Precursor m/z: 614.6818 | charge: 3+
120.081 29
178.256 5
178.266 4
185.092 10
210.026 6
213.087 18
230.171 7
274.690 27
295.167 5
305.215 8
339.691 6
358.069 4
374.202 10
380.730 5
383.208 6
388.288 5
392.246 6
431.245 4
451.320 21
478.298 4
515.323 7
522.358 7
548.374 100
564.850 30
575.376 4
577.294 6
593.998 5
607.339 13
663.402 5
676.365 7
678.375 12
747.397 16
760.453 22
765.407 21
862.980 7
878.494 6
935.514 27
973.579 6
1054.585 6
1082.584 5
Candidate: [+304.2071]-SSQASLGFPDPK[+304.2071], firm
Molecular formula: C70[13C]14H134N16[15N]4O25
Monoisotopic mass: 1841.0180 Da
Precursor error: +3.0 ppm
Bond coverage: 10 of 11
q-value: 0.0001
Residues whose order the peaks leave open: S2-Q3
Assigned peaks: immonium F 120.081; internal-PD-28 185.092; internal-PD 213.087; y(2)^2 274.690; cleaved tag 305.215; y(4)^2 380.730; b(1) 392.246; y(1) 451.320; y(2) 548.374; b(3) 607.339; y(3) 663.402; b(4) 678.375; b(5)-18 747.397; y(4) 760.453; b(5) 765.407; b(6) 878.494; b(7) 935.514; a(8) 1054.585; b(8) 1082.584

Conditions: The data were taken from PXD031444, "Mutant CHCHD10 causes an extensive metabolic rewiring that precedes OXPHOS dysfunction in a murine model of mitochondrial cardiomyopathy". Taxonomy: Mus musculus. Experimental condition: material: heart. Enzyme used for proteolysis: trypsin. MS/MS on Orbitrap Fusion Lumos, fragmentation by HCD.